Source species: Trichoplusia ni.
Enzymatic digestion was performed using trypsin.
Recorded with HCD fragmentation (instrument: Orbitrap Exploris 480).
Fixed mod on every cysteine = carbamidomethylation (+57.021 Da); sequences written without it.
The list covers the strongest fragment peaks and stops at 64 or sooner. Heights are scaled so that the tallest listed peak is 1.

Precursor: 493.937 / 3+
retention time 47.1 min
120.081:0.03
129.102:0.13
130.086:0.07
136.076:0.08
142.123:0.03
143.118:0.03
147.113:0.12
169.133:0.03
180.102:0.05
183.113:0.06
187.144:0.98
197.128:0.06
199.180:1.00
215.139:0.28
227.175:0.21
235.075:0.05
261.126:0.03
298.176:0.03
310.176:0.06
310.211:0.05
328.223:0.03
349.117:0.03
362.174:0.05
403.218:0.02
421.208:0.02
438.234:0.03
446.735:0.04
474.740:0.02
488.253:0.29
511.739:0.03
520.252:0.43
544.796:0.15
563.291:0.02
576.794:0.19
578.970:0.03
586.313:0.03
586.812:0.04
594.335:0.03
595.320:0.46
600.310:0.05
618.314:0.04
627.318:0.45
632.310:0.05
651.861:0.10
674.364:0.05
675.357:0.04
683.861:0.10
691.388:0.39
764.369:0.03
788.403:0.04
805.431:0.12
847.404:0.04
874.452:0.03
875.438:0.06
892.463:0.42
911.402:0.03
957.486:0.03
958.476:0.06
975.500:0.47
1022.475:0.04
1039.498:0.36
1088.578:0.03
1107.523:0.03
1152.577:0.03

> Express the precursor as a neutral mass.
1478.789 Da, from (m/z − 1.00728) × 3.

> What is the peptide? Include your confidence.
IITIM[+15.9949]SNPRQYK
Est. probability: 99%

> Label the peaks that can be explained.
y1-H2O (129.102), y1-NH3 (130.086), imm Y (136.076), y1 (147.113), internal-IT-CO (187.144), internal-IT-H2O (197.128), a2 (199.180), internal-IT (215.139), b2 (227.175), internal-M[+15.9949]S (235.075), internal-IM[+15.9949] (261.126), y2 (310.176), b3-H2O (310.211), b3 (328.223), internal-M[+15.9949]SN (349.117), internal-TIM[+15.9949] (362.174), y6 2+ (403.218), y3-NH3 (421.208), y3 (438.234), y7 2+ (446.735), y8-CH4SO 2+ (488.253), y8-NH3 2+ (511.739), y8 2+ (520.252), y9-CH4SO 2+ (544.796), y9 2+ (576.794), y4 (594.335), y10-CH4SO 2+ (595.320), y10-H2O 2+ (618.314), y10 2+ (627.318), y11-CH4SO 2+ (651.861), y5-NH3 (674.364), y11 2+ (683.861), y5 (691.388), y6-NH3 (788.403), y6 (805.431), y7-H2O (874.452), y7-NH3 (875.438), y7 (892.463), y8-CH4SO (975.500), y8-NH3 (1022.475), y8 (1039.498), y9-CH4SO (1088.578), y9 (1152.577)

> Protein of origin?
Small ribosomal subunit protein uS13 (LOC113493481, A0A2H4WW82), residues 67 to 78.